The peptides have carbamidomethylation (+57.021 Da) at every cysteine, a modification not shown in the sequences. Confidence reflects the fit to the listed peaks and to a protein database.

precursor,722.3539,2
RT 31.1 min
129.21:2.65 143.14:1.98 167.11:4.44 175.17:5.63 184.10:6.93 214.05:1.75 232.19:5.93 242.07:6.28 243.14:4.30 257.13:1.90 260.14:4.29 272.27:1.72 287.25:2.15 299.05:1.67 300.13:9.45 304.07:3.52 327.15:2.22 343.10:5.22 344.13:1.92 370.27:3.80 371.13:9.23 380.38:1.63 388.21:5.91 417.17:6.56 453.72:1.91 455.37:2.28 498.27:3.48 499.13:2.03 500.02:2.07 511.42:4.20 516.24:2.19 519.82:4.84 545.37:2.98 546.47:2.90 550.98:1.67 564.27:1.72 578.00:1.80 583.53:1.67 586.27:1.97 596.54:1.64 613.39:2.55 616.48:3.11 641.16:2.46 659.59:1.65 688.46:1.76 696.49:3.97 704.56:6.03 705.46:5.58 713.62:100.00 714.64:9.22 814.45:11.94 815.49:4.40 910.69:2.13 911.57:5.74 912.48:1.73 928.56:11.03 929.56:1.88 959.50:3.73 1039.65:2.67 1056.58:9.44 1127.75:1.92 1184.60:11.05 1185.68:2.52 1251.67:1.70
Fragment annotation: 175.17: y1+ | 304.07: y2+ | 417.17: y3+ | 545.37: y4+ | 616.48: y5+ | 814.45: y7+ | 928.56: y8+ | 1056.58: y9+ | 1184.60: y11+ | 260.14: b2+ | 388.21: b4+ | 516.24: b5+ | 287.25: y2-NH3+ | 696.49: y6-NH3+ | 911.57: y8-NH3+ | 1039.65: y9-NH3+ | 519.82: y9-H2O++ | 242.07: b2-H2O+ | 300.13: b3-NH3+ | 370.27: b4-H2O+ | 371.13: b4-NH3+ | 498.27: b5-H2O+ | 613.39: b6-NH3+ | 232.19: a2+ | 713.62: p-H2O++ | 815.49: y7+ isotope | 912.48: y8-NH3+ isotope | 929.56: y8+ isotope | 1185.68: y11+ isotope
Peptide matches:
* QMGAQNTPAQLER - 0.99
Elemental formula: C58H98N20O21S
Mass error: -0.3 ppm
Bond coverage: 9 of 12
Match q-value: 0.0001
Order not fixed by the main ion series: Q1-M2, G3-A4, T7-P8

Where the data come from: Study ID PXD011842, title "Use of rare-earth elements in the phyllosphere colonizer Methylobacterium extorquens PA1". The sample originates from Methylorubrum extorquens PA1. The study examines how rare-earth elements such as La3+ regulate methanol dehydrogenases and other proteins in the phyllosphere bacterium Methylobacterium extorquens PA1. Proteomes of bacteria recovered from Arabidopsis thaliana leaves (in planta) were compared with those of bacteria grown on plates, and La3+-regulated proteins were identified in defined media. Sample details: strain: PA1; material: bacterial cells. Digestion enzyme: trypsin. Spectra from Orbitrap Fusion, fragmentation method HCD. Fragment tolerance: 0.5 m/z.